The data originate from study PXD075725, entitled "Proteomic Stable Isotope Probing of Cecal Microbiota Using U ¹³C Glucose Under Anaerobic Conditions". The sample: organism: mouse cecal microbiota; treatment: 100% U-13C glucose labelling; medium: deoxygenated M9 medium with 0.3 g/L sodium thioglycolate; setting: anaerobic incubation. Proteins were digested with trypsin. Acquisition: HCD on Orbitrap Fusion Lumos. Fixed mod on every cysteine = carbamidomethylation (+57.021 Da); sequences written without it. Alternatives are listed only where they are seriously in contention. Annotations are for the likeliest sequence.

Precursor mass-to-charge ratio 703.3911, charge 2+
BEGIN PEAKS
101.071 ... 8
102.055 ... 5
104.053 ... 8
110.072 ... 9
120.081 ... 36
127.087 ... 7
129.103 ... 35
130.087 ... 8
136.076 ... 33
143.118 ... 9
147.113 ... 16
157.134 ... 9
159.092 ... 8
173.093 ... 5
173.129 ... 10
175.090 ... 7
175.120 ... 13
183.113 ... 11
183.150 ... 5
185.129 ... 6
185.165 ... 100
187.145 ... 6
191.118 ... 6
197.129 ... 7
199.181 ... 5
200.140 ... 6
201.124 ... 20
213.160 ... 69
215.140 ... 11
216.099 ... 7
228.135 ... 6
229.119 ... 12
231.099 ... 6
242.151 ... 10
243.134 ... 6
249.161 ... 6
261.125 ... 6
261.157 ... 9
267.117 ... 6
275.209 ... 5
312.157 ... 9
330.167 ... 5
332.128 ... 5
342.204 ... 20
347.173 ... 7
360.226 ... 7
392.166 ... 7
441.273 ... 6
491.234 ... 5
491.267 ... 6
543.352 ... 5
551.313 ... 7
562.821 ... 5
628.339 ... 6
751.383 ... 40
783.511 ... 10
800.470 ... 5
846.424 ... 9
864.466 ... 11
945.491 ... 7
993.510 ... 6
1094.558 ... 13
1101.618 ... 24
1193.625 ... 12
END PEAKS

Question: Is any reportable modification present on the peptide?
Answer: No, there is none to report.

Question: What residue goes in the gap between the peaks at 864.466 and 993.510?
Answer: The gap equals 129.044 and corresponds to glutamate (E), which has a residue mass of 129.043.

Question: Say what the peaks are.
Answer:
147.113 y1
261.157 y2
360.226 y3
491.267 y4
751.383 y6
864.466 y7
993.510 y8
1094.558 y9
1193.625 y10
213.160 b2
129.103 y1-18
130.087 y1-17
185.165 a2
173.129 internal VT-28
183.113 internal VT-18
201.124 internal VT
215.140 internal EL-28
231.099 internal TE
243.134 internal EL
261.125 internal PY
312.157 internal VTE-18
330.167 internal VTE
392.166 internal PYM
491.234 internal PYMV
102.055 imm(E)
104.053 imm(M)
136.076 imm(Y)

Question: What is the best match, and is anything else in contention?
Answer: IVVTELPYMVNK - 0.99

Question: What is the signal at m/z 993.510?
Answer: The peak at m/z 993.510 is assigned to y8, which represents the last 8 residues (ELPYMVNK), charge 1+.

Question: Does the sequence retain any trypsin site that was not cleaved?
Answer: Missed cleavages: none.

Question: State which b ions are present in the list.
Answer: b2.